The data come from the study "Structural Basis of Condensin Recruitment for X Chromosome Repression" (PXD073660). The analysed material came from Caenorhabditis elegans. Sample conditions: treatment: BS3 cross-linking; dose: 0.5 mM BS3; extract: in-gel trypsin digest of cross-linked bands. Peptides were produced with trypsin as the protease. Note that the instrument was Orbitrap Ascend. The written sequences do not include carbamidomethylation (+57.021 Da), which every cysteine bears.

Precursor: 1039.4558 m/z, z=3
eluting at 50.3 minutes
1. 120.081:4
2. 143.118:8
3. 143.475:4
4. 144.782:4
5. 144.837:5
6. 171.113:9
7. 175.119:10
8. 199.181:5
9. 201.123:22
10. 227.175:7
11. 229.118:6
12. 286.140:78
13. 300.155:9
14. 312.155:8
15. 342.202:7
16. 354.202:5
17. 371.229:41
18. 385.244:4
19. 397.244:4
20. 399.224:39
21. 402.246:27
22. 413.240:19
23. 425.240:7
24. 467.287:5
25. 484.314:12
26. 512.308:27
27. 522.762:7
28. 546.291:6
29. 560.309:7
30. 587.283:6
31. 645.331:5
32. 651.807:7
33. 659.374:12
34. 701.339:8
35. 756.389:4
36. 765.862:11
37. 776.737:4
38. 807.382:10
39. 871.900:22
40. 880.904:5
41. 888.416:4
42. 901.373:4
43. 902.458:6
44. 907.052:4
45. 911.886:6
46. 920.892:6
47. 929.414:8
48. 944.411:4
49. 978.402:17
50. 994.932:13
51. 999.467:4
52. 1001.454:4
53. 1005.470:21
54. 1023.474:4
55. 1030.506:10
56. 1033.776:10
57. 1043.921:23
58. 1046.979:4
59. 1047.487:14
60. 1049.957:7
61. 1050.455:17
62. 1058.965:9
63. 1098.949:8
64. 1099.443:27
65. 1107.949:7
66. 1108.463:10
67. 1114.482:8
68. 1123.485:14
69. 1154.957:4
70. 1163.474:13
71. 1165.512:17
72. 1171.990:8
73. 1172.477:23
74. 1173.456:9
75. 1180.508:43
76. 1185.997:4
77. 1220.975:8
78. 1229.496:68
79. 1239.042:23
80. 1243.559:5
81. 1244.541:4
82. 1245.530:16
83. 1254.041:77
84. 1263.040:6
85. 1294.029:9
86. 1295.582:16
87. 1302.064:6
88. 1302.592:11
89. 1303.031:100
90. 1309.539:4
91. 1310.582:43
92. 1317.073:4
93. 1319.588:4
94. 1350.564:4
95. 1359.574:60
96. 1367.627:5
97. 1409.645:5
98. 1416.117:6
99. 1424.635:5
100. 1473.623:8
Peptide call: VADILFNEQMDET[+79.9663]EVEERNEQDVQR
Posterior probability: 98%
Other contenders: nothing close
Mods: phosphorylation on T13; Calculated monoisotopic mass: 3115.3442 Da; Explained intensity: 78%; From protein: Condensin complex subunit dpy-26 (dpy-26, G5EGE9); Position in protein: 685-709; Taxon: Caenorhabditis elegans; Stretches of unproven order: V1-A2, E12-T13, Q21-D22, V23-Q24
What each peak is:
175.119	y1 +R
402.246	y3 +VQ
645.331	y5 +QD
888.416	y7 +NE
522.762	y8++ +R
587.283	y9++ +E
1302.592	y10 +E
651.807	y10++
701.339	y11++ +V
765.862	y12++ +E
920.892	y14++ +ET[+79.9663]
978.402	y15++ +D
1043.921	y16++ +M
1107.949	y17++ +Q
1172.477	y18++ +E
1229.496	y19++ +N
1303.031	y20++ +F
1359.574	y21++ +L
1416.117	y22++ +I
944.411	y22+++
1473.623	y23++ +D
171.113	b2 +VA
286.140	b3 +D
399.224	b4 +I
512.308	b5 +L
659.374	b6 +F
902.458	b8 +NE
1171.990	b19++
807.382	y13-H3PO4++
871.900	y14-H3PO4++
911.886	y14-H2O++
929.414	y15-H3PO4++
994.932	y16-H3PO4++
1058.965	y17-H3PO4++
1098.949	y17-H2O++
1099.443	y17-NH3++
1123.485	y18-H3PO4++
1180.508	y19-H3PO4++
1220.975	y19-NH3++
1254.041	y20-H3PO4++
1294.029	y20-H2O++
1310.582	y21-H3PO4++
1350.564	y21-H2O++
1424.635	y23-H3PO4++
756.389	b7-NH3
1163.474	b19-NH3++
143.118	a2
371.229	a4
484.314	a5
1033.776	prec-NH3+++
199.181	int IL-CO
201.123	int DI-CO
227.175	int IL
229.118	int DI
300.155	int ADI
342.202	int DIL
413.240	int ADIL
120.081	imm. F